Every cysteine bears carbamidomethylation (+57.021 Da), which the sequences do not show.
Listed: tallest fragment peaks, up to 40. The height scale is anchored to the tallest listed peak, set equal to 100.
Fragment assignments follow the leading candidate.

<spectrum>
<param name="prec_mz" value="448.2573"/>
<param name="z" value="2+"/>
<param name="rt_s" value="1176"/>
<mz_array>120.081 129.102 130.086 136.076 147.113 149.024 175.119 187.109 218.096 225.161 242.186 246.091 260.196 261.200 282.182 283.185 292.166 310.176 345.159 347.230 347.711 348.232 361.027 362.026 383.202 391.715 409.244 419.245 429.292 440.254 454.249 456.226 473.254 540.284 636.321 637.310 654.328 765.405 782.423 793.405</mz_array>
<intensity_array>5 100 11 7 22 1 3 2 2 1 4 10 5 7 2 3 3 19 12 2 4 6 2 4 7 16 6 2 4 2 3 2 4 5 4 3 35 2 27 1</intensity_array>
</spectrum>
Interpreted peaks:
129.102	y1-18
654.328	y5
782.423	y6
147.113	y1
310.176	y2
391.715	y6^2+
345.159	internal NMV
130.086	y1-17
246.091	internal NM
136.076	Imm-Y
383.202	y6-17^2+
409.244	y3
540.284	y4
242.186	b2
473.254	internal KNMV
292.166	y2-18
218.096	internal NM-28
225.161	b2-17
Rank 1: IKNMVYK, probability 99%
Modified residues: none | Formula: C41H70N10O10S | Calculated mass: 894.4997 Da | Precursor error: +0.4 ppm | Bonds covered: 6 of 6 | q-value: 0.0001 | Protein's organism: Dicentrarchus labrax

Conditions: The analysed material came from Dicentrarchus labrax. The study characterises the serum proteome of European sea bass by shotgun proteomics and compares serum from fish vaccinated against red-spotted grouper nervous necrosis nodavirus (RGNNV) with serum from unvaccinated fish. The sample: material: blood serum. Protease used: trypsin. The instrument was Orbitrap Exploris 480.